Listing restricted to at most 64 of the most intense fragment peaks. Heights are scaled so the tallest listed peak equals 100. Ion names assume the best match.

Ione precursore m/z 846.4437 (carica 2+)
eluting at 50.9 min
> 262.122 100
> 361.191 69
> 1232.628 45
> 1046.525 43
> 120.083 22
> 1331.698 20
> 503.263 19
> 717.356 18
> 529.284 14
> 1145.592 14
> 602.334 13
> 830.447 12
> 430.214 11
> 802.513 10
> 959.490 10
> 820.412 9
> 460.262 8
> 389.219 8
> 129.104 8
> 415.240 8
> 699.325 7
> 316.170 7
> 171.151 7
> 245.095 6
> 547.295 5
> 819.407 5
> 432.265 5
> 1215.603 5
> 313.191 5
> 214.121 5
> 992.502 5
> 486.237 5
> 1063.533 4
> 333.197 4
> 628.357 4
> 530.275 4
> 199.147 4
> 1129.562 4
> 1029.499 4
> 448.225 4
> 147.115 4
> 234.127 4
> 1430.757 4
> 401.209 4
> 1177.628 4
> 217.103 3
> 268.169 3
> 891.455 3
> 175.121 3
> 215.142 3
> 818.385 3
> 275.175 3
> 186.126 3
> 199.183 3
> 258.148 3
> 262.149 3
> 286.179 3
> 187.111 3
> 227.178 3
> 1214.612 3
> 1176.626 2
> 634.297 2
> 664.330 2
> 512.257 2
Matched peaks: imm(F) (120.083); y1-H2O (129.104); y1 (147.115); internal-VV-CO (171.151); internal-NV-CO (186.126); internal-VS (187.111); internal-VV (199.147); internal-NV (214.121); a2 (234.127); b2-NH3 (245.095); y2-NH3 (258.148); b2 (262.122); internal-VVS-H2O (268.169); y2 (275.175); internal-VVS (286.179); internal-NVV (313.191); a3 (333.197); b3 (361.191); y3 (389.219); a4 (432.265); b4 (460.262); y4-NH3 (486.237); y4 (503.263); b5-H2O (529.284); b5 (547.295); y5 (602.334); b6-H2O (628.357); y6 (717.356); y7 (830.447); y8 (959.490); y9-NH3 (1029.499); y9 (1046.525); y10 (1145.592); y11-H2O (1214.612); y11-NH3 (1215.603); y11 (1232.628); y12 (1331.698); y13 (1430.757)
Proposed sequence: FNVVSVSELDVNNQK
Chance of being right: 99%
Monoisotopic mass: 1690.8526 Da
Precursor mass error: +12.0 ppm
Cleavages seen: 13 of 14
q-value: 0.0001
Precursor neutral mass: 1690.873 Da
Order not shown by the fragments: F1-N2

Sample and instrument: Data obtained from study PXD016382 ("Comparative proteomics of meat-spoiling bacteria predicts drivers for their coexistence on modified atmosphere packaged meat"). Sample conditions: material: bacterial cells; medium: meat simulation medium; time: exponential growth phase. The digest was prepared with trypsin. Instrument = Q Exactive HF-X; fragmentation = HCD.